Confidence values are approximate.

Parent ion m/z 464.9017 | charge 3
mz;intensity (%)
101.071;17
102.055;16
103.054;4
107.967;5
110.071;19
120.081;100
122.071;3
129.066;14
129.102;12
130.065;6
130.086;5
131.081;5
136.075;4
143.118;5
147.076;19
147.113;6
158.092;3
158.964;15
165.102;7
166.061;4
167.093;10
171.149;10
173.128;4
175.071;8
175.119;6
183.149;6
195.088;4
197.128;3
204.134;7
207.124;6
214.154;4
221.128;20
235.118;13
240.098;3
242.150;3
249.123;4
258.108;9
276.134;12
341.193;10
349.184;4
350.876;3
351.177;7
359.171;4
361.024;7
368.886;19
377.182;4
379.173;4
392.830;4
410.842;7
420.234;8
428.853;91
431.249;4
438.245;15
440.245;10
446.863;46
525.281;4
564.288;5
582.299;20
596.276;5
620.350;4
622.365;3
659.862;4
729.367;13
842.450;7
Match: SSTFQLFGSPHGK, very strong, 99%
Mods: none | Formula: C63H93N17O19 | Calculated mass: 1391.6834 Da
Matched peaks: 120.08 = immonium F; 582.30 = y6; 110.07 = immonium H; 147.08 = a2; 101.07 = immonium Q; 438.25 = y4; 729.37 = y7; 129.10 = y1-18; 341.19 = y3; 258.11 = b3-18; 175.07 = b2; 420.23 = y4-18; 842.45 = y8; 204.13 = y2; 147.11 = y1; 130.09 = y1-17; 564.29 = y6-18; 359.17 = internal TFQ-18; 525.28 = y5; 379.17 = internal GSPH; 377.18 = internal TFQ

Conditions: Material from Rattus norvegicus was analysed. Sample details: method: nanoLC-MS/MS, data-dependent acquisition, label-free. Digestion of the proteins employed trypsin.